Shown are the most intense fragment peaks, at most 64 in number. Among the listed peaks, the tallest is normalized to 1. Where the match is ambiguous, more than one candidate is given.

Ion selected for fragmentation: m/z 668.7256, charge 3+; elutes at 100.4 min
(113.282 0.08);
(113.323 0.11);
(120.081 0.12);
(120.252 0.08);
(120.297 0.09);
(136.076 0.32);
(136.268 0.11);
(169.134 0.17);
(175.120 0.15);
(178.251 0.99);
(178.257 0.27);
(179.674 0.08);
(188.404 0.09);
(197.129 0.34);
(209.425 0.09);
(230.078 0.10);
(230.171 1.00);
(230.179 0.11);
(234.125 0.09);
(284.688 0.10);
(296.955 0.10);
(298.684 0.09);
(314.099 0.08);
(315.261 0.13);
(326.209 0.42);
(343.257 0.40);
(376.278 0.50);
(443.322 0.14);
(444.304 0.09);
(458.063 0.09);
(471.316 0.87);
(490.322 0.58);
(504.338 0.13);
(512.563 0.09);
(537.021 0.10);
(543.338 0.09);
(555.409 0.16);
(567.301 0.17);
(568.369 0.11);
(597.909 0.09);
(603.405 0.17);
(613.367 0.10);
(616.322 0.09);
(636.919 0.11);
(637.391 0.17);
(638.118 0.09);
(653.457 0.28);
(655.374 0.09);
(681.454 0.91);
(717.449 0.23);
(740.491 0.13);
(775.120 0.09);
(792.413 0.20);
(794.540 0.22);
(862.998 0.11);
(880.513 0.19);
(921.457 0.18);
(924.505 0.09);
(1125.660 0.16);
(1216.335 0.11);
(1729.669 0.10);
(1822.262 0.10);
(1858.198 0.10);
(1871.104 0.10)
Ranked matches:
- [TMT6plex]-LGAPILTNDYNLNK[TMT6plex] (near certain, 99%)
Mods: a TMT 6/10/11-plex tag on the N-terminus and a TMT 6/10/11-plex tag on K14
Molecular formula: C85[13C]8H152N20[15N]2O26
Error: +4.6 ppm
Share of listed intensity explained: 46%
From protein: PilT protein domain protein (Dhaf_0393, B8G1T7)
Residues: 268-281
Protein's organism: Desulfitobacterium hafniense
Order taken from the database: G2-A3, T7-D9
Explained peaks:
  136.076 imm. Y
  230.171 intact tag
  315.261 a1
  343.257 b1
  376.278 y1
  443.322 a3
  471.316 b3
  490.322 y2
  568.369 b4
  603.405 y3
  653.457 a5
  681.454 b5
  717.449 y4
  794.540 b6
  880.513 y5

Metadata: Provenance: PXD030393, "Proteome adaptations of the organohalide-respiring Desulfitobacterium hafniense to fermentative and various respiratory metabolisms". organism=Desulfitobacterium hafniense DCB-2. Conditions of this sample: strain: DCB-2; material: cells; extract: OFF-Gel peptide fraction; fraction: 06. The protease used was trypsin. MS2 spectra: HCD, acquired on Orbitrap Fusion Lumos.